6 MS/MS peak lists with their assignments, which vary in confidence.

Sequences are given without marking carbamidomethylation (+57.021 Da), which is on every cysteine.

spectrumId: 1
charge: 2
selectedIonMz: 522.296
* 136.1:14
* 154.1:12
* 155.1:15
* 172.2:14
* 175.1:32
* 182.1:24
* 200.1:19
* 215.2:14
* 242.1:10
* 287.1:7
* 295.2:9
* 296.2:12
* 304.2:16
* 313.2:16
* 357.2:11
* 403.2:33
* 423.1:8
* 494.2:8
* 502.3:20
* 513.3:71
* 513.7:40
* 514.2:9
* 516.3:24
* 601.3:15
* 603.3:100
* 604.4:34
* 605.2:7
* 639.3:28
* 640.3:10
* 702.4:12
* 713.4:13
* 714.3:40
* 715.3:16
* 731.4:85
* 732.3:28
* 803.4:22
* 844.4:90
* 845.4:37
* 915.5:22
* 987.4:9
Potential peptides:
1. QALQSLVER (99%)
Mods: none
Precursor neutral mass: 1042.577 Da
Peak assignments:
m/z 603.3: y5
m/z 844.4: y7
m/z 731.4: y6
m/z 513.3: precursor-H2O^2
m/z 714.3: y6-NH3
m/z 845.4: y7+i
m/z 604.4: y5+i
m/z 403.2: y3
m/z 175.1: y1
m/z 732.3: y6+i
m/z 182.1: b2-H2O
m/z 516.3: y4
m/z 915.5: y8
m/z 200.1: b2
m/z 304.2: y2
m/z 715.3: y6-NH3+i
m/z 313.2: b3
m/z 172.2: a2
m/z 713.4: y6-H2O
m/z 296.2: b3-NH3
m/z 357.2: y6-H2O^2
m/z 295.2: b3-H2O
m/z 287.1: y2-NH3

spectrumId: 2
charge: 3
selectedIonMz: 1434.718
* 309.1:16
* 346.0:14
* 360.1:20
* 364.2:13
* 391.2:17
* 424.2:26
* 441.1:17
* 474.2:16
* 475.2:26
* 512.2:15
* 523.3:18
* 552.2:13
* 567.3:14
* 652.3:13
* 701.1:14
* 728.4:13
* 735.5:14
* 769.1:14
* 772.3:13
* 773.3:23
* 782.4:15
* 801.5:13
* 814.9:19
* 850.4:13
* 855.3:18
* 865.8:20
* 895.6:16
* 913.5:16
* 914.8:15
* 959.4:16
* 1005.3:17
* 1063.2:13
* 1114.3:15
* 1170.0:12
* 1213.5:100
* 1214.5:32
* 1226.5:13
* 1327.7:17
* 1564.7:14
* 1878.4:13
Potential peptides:
1. QDFTTTNPQQVDYVAVSPVQVVSVATSLIPFLEHDDANR isolated at M+1 (55%)
2. something else (45%)
Precursor neutral mass: 4301.132 Da (M+1 peak)
Peak assignments:
m/z 1213.5: y10
m/z 1214.5: y10+i
m/z 475.2: y4
m/z 360.1: y3
m/z 391.2: b3
m/z 474.2: b4-H2O
m/z 364.2: y6^2

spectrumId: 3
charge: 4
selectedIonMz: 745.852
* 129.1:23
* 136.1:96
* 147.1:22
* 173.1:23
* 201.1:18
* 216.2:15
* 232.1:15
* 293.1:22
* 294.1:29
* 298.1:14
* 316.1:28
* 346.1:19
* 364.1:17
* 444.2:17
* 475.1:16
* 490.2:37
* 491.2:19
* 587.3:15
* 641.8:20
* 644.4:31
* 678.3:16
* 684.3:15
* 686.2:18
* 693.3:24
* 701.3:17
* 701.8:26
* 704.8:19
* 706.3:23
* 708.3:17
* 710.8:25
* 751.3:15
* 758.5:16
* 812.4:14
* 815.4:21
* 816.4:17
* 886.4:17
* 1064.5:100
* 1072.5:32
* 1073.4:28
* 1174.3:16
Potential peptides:
1. EAYEACISKYSYLNNTGEAHSTPVFK isolated at M+1 (98%)
Mods: only the fixed ones
Organism: Trichodesmium erythraeum
Precursor neutral mass: 2979.379 Da (M+1 peak)
Peak assignments:
m/z 136.1: imm(Y)
m/z 490.2: y4
m/z 1072.5: y10
m/z 644.4: y12^2
m/z 294.1: y2
m/z 701.8: y13^2
m/z 173.1: a2
m/z 129.1: y1-H2O
m/z 147.1: y1
m/z 815.4: y7
m/z 346.1: b3-H2O
m/z 686.2: y18^3
m/z 201.1: b2
m/z 364.1: b3
m/z 886.4: y8
m/z 475.1: b4-H2O
m/z 678.3: y6
m/z 587.3: y11^2

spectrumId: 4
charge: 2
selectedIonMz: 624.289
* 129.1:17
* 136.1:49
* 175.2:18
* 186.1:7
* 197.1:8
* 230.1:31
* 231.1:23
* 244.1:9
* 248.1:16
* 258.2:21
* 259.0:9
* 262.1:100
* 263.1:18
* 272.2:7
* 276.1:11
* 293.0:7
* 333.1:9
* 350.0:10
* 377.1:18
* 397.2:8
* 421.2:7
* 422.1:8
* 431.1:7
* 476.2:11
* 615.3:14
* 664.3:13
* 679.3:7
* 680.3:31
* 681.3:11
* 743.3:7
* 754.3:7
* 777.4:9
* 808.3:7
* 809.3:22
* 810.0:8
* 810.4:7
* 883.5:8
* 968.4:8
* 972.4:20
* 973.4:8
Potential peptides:
1. QFYEGFVN[+0.9840]SR (99%)
Mods: deamidation on N8
Precursor neutral mass: 1246.563 Da
Peak assignments:
m/z 262.1: y2
m/z 136.1: imm(Y)
m/z 680.3: y6
m/z 809.3: y7
m/z 258.2: b2-H2O
m/z 972.4: y8
m/z 175.2: y1
m/z 377.1: y3
m/z 248.1: a2
m/z 615.3: precursor-H2O^2
m/z 276.1: b2
m/z 681.3: y6+i
m/z 476.2: y4
m/z 244.1: y2-H2O
m/z 422.1: b3-NH3
m/z 973.4: y8+i
m/z 968.4: b8-H2O
m/z 421.2: b3-H2O
m/z 754.3: b6-H2O

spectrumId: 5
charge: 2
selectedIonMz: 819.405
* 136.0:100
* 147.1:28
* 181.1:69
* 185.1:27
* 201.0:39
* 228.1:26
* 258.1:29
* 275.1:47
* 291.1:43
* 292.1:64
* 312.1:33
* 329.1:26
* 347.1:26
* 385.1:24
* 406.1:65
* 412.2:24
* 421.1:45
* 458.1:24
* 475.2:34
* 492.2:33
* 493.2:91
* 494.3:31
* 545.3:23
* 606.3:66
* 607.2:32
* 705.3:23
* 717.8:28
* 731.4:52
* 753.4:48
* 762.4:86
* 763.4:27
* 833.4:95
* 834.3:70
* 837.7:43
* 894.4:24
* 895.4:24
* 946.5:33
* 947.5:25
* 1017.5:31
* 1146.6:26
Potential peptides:
1. YQEAEAIAGVISN[+0.9840]GSK (99%)
Mods: deamidation on N13
Organism: Trichodesmium erythraeum
Precursor neutral mass: 1636.795 Da
Peak assignments:
m/z 833.4: y9
m/z 493.2: y5
m/z 762.4: y8
m/z 606.3: y6
m/z 406.1: y4
m/z 292.1: b2
m/z 275.1: b2-NH3
m/z 421.1: b3
m/z 291.1: y3
m/z 475.2: b4-NH3 or y5-H2O
m/z 492.2: b4
m/z 946.5: y10
m/z 607.2: y6+i
m/z 494.3: y5+i
m/z 1017.5: y11
m/z 147.1: y1
m/z 763.4: y8+i
m/z 1146.6: y12
m/z 947.5: y10+i
m/z 705.3: y7

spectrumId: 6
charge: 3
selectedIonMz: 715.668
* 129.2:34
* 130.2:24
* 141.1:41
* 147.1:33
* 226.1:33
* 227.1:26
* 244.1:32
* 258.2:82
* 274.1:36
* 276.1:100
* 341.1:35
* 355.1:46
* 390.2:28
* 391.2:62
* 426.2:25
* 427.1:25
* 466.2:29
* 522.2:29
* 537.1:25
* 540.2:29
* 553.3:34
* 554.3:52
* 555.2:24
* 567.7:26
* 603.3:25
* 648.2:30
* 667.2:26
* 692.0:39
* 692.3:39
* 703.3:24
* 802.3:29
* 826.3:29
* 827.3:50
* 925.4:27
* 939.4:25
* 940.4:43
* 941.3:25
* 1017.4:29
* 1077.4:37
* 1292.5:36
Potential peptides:
1. APQDQAEISQHICIYN[+0.9840]EK (98%)
Mods: deamidation on N16
Organism: Trichodesmium erythraeum
Precursor neutral mass: 2143.982 Da
Peak assignments:
m/z 276.1: y2
m/z 391.2: y3
m/z 554.3: y4
m/z 827.3: y6
m/z 940.4: y7 or b9
m/z 141.1: a2
m/z 692.3: y17^3
m/z 1077.4: y8
m/z 1292.5: y10
m/z 129.2: y1-H2O
m/z 147.1: y1
m/z 540.2: b5
m/z 522.2: b5-H2O
m/z 925.4: y15^2
m/z 667.2: y5
m/z 603.3: y9^2 or b11^2
m/z 537.1: y4-NH3
m/z 703.3: y11^2
m/z 555.2: y4+i

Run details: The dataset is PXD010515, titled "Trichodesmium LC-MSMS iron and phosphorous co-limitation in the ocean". Sample source (organism): Trichodesmium erythraeum IMS101. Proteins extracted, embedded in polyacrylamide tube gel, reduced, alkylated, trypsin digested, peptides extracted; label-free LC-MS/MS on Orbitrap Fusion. Experimental condition: strain: IMS101. Proteolysis was carried out with trypsin. Spectrometer: Orbitrap Fusion. Fragments were measured at unit resolution, so match them within 0.5 m/z.